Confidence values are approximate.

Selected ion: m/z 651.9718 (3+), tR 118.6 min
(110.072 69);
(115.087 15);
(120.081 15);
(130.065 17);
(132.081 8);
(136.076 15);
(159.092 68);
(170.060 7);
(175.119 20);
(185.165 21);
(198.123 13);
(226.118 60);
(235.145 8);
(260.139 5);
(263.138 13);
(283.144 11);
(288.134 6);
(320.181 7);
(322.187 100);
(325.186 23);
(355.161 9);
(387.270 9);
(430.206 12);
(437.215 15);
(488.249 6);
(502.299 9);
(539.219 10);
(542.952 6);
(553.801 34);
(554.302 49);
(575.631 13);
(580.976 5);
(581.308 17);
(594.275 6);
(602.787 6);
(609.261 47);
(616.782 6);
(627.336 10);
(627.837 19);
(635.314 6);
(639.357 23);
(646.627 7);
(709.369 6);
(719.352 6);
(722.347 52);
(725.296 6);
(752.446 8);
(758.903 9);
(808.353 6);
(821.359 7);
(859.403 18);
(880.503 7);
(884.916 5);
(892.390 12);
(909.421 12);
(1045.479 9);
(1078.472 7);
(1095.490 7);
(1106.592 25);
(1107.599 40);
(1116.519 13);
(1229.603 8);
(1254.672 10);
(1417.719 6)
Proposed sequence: WTNDHALAWHLGDDFR, 0.99
Modified residues: none | Molecular formula: C89H120N26O25 | Monoisotopic mass: 1952.8918 Da | Bond coverage: 11 of 15 | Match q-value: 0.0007 | From protein: Sushi domain-containing protein 2 (Susd2, Q9DBX3) | Protein positions: 264-279 | Taxon: Mus musculus | Cleavage: one end was not made by the enzyme | Residues the ladder does not order: W1-T2, N3-D4, H5-A6, G12-D13
Annotation:
(110.072 69) <imm H>;
(115.087 15) <?>;
(120.081 15) <imm F>;
(130.065 17) <?>;
(132.081 8) <?>;
(136.076 15) <?>;
(159.092 68) <imm W>;
(170.060 7) <?>;
(175.119 20) <y1+>;
(185.165 21) <?>;
(198.123 13) <?>;
(226.118 60) <?>;
(235.145 8) <?>;
(260.139 5) <a2+>;
(263.138 13) <?>;
(283.144 11) <?>;
(288.134 6) <b2+>;
(320.181 7) <?>;
(322.187 100) <y2+>;
(325.186 23) <?>;
(355.161 9) <?>;
(387.270 9) <?>;
(430.206 12) <y7++>;
(437.215 15) <y3+>;
(488.249 6) <?>;
(502.299 9) <?>;
(539.219 10) <?>;
(542.952 6) <?>;
(553.801 34) <?>;
(554.302 49) <?>;
(575.631 13) <?>;
(580.976 5) <?>;
(581.308 17) <?>;
(594.275 6) <?>;
(602.787 6) <?>;
(609.261 47) <y5+>;
(616.782 6) <b10++>;
(627.336 10) <?>;
(627.837 19) <?>;
(635.314 6) <?>;
(639.357 23) <?>;
(646.627 7) <?>;
(709.369 6) <?>;
(719.352 6) <y12++>;
(722.347 52) <y6+>;
(725.296 6) <b6+>;
(752.446 8) <?>;
(758.903 9) <?>;
(808.353 6) <b14-NH3++>;
(821.359 7) <b7-NH3+>;
(859.403 18) <y7+>;
(880.503 7) <?>;
(884.916 5) <?>;
(892.390 12) <b8-NH3+>;
(909.421 12) <b8+>;
(1045.479 9) <y8+>;
(1078.472 7) <b9-NH3+>;
(1095.490 7) <b9+>;
(1106.592 25) <?>;
(1107.599 40) <?>;
(1116.519 13) <y9+>;
(1229.603 8) <y10+>;
(1254.672 10) <?>;
(1417.719 6) <?>

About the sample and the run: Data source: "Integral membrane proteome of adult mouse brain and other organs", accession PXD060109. Origin (species): Mus musculus. Sample conditions: genotype: wild type; material: kidney; extract: integral membrane fraction (carbonate-extracted); time: adult. The digest was prepared with trypsin.